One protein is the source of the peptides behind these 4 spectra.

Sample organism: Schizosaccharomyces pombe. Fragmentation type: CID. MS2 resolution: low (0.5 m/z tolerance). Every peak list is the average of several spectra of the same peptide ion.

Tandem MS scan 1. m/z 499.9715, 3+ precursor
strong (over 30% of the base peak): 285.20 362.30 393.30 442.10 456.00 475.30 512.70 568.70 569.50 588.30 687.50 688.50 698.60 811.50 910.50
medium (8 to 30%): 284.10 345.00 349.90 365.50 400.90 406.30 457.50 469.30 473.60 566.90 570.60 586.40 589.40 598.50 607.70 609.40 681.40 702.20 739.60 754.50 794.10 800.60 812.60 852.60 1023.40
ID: NGLATQLLVLLSQK [99%]
What each peak is: 362.30 -> y3, 475.30 -> y4, 687.50 -> y6, 568.70 -> b11++, 588.30 -> y5, 512.70 -> b10++, 285.20 -> b3, 456.00 -> b9++, 811.50 -> b8, 688.50 -> y6 13C, 698.60 -> b7, 910.50 -> b9, 607.70 -> y11++, 400.90 -> y7++, 598.50 -> y11-H2O++, 406.30 -> b8++, 589.40 -> y5 13C, 349.90 -> b7++, 800.60 -> y7, 812.60 -> b8 13C

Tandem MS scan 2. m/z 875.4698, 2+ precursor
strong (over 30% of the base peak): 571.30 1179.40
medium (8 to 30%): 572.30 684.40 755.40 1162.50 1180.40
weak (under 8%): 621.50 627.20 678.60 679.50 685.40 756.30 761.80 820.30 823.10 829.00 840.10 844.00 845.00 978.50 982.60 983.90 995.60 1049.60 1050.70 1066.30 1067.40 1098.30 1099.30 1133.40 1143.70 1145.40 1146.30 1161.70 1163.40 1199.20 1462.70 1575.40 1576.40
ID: NLTEFYNIAIPWLR [99%]
What each peak is: 571.30 -> y4, 1179.40 -> b10, 1180.40 -> b10 13C, 684.40 -> y5, 1162.50 -> b10-NH3, 572.30 -> y4 13C, 755.40 -> y6, 1161.70 -> b10-H2O, 1066.30 -> b9, 1163.40 -> b10-NH3 13C, 1049.60 -> b9-NH3, 995.60 -> b8, 1050.70 -> b9-NH3 13C, 982.60 -> y8, 761.80 -> y12++, 1462.70 -> b12, 685.40 -> y5 13C, 1067.40 -> b9 13C, 756.30 -> y6 13C, 978.50 -> b8-NH3

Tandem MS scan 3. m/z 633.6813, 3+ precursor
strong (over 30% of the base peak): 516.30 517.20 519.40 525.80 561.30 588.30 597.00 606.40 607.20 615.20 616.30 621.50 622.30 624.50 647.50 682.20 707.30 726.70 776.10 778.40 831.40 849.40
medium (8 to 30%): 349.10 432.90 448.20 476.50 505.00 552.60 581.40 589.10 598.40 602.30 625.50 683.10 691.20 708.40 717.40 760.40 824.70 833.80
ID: LQRPQQLSVAATSAVDSK [99%]
What each peak is: 561.30 -> b10++, 597.00 -> b11++, 525.80 -> b9++, 606.40 -> y6, 849.40 -> y9, 776.10 -> b15++, 778.40 -> y8, 647.50 -> b12++, 519.40 -> y5, 707.30 -> y7, 726.70 -> b14++, 691.20 -> b13++, 717.40 -> b14-H2O++, 476.50 -> b8++, 824.70 -> b16-H2O++, 833.80 -> b16++, 760.40 -> y8-H2O, 432.90 -> b7++, 448.20 -> y4, 349.10 -> y3

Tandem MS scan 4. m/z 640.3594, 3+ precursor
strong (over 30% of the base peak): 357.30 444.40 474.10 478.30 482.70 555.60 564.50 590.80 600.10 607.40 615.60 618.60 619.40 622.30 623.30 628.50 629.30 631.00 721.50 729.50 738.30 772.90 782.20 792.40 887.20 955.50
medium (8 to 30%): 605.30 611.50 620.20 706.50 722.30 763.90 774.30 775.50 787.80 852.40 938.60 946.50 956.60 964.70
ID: LLHISISSIYANYSPLK [99%]
What each peak is: 721.50 -> y6, 444.40 -> y4, 792.40 -> y7, 738.30 -> b13++, 622.30 -> y11++, 955.50 -> y8, 600.10 -> b11++, 782.20 -> b14++, 478.30 -> y8++, 887.20 -> b16++, 482.70 -> b9++, 357.30 -> y3, 564.50 -> b10++ or b5, 607.40 -> y5, 956.60 -> y8 13C, 964.70 -> b9, 938.60 -> y8-NH3

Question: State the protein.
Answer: THO complex subunit 2 (tho2, Q09779).